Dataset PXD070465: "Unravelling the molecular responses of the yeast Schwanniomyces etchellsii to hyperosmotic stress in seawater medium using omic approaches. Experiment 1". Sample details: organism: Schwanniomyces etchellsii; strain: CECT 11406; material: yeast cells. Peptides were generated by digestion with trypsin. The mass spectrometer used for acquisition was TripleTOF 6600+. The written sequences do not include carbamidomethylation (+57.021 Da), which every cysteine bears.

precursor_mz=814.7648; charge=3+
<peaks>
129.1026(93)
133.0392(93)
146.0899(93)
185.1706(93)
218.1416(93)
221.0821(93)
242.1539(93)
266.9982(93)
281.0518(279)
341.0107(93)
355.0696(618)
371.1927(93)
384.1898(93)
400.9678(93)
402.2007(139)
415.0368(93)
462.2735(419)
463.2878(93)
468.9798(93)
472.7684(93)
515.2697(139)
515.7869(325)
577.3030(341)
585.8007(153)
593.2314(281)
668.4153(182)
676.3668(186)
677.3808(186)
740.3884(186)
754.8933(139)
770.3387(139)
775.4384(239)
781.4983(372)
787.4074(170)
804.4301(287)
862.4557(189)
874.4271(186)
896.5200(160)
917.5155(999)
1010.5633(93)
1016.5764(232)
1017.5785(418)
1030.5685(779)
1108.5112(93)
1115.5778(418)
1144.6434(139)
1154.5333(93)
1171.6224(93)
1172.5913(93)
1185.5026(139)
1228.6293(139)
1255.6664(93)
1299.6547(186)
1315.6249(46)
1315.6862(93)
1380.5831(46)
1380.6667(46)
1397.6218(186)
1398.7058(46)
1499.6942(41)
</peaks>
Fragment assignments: y4 at 462.2735, y5 +D at 577.3030, y6 +V at 676.3668, y7 +Q at 804.4301, y8 +L at 917.5155, y9 +V at 1016.5764, y10 +Q at 1144.6434, b6 at 668.4153, b7 +I at 781.4983, b8 +D at 896.5200, b9 +N at 1010.5633, b10++ +C at 585.8007, y1-H2O at 129.1026, y7-NH3 at 787.4074, y11-NH3 at 1255.6664, b13-NH3++ at 754.8933
Proposed peptide: KLGQQLIDNCQQVLQVDPAFK [confident, 99%]
Molecular formula: C107H176N30O33S
Error: -0.5 ppm
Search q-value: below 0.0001
Residues the ladder does not order: K1-L6, P18-K21